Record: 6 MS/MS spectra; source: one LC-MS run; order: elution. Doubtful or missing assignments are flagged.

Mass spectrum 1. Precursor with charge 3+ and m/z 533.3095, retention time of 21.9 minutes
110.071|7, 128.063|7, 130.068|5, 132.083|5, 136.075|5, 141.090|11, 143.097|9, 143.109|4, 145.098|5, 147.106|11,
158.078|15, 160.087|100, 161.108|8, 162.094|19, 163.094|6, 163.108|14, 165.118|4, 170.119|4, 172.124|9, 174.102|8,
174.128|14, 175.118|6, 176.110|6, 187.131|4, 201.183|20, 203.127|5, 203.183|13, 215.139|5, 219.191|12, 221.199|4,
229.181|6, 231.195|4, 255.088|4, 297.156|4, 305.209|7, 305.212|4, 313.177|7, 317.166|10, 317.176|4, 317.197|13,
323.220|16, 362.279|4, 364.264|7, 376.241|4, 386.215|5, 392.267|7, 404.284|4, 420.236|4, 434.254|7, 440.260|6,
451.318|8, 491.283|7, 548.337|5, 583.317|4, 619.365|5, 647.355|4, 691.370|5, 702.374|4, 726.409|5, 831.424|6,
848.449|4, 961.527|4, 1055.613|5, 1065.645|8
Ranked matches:
1. [iTRAQ8plex]-EREELWK[iTRAQ8plex] (confidence 75%)
2. another sequence or form (confidence 25%)
Assigned peaks: tag ion 305.212, b1 434.254, y4²⁺ 440.260, y1 451.318, b3-NH3 702.374, b4-NH3 831.424, b4 848.449, b5 961.527

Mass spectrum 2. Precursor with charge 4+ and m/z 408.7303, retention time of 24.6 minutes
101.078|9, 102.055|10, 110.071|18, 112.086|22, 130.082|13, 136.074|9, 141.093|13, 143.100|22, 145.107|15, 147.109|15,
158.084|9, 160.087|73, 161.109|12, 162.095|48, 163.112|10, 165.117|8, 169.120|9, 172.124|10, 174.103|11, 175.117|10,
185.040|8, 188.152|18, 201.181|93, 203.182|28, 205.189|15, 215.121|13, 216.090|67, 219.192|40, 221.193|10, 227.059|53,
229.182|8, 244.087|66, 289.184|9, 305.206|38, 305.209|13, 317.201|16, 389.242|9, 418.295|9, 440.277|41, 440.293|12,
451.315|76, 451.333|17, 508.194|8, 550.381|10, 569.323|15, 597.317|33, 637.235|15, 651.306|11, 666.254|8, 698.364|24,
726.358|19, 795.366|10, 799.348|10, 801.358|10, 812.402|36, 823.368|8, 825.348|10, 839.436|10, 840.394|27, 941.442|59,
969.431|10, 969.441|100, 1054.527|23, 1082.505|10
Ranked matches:
1. [iTRAQ8plex]-NYEEEIVK[iTRAQ8plex] (confidence 45%)
2. another sequence or form (confidence 55%)
Assigned peaks: imm(E) 102.055, imm(Y) 136.074, y1 451.315, y2 550.381, b4-NH3 823.368, b4 840.394, b5 969.441

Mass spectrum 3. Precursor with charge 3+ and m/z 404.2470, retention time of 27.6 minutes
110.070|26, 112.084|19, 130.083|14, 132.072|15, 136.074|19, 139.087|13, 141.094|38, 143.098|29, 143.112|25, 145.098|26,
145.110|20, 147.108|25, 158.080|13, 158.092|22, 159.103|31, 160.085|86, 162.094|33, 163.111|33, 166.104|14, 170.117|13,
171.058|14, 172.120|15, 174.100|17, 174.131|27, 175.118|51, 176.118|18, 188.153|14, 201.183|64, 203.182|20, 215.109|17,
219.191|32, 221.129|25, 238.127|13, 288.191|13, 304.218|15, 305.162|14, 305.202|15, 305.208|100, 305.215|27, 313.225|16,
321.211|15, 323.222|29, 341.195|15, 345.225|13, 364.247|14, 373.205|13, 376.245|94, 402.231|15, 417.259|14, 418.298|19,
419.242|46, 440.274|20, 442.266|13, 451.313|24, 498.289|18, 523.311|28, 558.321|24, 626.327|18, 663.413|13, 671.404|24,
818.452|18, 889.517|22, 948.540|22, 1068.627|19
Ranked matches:
1. [iTRAQ8plex]-AFIRPFR (confidence 40%)
2. another sequence or form (confidence 60%)
Assigned peaks: y1-NH3 158.092, y1 175.118, y2-NH3 305.162, tag ion 305.215, b1 376.245, internal FIR 417.259, y3 419.242, b2 523.311, y4-NH3 558.321, y5-NH3 671.404, y6-NH3 818.452

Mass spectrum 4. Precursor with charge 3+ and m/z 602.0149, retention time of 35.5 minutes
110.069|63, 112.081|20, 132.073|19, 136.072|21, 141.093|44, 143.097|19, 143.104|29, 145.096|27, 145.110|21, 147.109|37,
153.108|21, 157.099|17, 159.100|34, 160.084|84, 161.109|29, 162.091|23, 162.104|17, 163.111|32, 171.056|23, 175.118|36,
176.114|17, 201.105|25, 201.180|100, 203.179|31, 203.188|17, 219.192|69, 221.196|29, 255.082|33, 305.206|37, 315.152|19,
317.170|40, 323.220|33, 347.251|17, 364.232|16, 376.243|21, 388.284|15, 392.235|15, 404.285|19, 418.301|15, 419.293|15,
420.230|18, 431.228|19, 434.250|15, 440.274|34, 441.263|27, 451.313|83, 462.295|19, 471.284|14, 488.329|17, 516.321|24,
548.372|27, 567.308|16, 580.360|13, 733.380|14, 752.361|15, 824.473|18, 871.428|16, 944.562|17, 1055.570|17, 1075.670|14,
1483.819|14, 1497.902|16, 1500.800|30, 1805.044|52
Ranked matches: no reliable match

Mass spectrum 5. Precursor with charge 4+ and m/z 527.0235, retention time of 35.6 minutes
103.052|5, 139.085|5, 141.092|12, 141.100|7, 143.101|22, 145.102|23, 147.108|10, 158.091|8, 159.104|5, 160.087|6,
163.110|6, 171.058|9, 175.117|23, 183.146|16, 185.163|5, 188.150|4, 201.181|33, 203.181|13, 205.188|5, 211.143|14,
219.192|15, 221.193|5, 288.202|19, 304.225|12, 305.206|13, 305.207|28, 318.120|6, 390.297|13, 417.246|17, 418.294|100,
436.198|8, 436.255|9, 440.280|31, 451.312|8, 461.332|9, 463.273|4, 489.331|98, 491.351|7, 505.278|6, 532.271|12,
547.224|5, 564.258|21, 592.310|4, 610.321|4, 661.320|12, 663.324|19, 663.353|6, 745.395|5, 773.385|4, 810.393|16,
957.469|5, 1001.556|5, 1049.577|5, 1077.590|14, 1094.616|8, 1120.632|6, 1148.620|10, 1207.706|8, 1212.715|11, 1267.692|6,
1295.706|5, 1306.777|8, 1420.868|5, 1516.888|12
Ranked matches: unassigned

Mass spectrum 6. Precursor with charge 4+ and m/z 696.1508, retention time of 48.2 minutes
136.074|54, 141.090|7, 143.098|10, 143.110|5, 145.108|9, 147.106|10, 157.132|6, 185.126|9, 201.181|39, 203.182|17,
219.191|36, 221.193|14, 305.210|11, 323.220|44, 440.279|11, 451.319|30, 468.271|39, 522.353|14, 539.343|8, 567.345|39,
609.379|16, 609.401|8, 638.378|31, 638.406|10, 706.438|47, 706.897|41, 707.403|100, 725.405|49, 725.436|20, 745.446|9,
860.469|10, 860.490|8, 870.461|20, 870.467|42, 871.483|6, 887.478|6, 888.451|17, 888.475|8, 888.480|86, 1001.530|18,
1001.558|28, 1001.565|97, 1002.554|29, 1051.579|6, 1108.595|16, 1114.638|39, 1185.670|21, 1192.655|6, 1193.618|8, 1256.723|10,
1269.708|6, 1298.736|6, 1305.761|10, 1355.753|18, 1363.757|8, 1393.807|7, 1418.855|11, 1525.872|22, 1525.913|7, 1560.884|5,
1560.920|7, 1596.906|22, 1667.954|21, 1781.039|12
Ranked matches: not identified

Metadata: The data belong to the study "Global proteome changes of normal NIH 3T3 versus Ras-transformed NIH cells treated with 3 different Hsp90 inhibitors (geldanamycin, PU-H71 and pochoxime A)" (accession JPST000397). The sample originates from Mus musculus. Experimental condition: material: cultured fibroblast cells; time: 24 h treatment; medium: DMEM with 10% fetal bovine serum; mixed in run: normal NIH-3T3 and Ras-transformed NIH-3T3 cells treated with vehicle (DMSO), geldanamycin, PU-H71 or pochoxime A. The protein sample was treated with trypsin for digestion. MS used: TripleTOF 5600.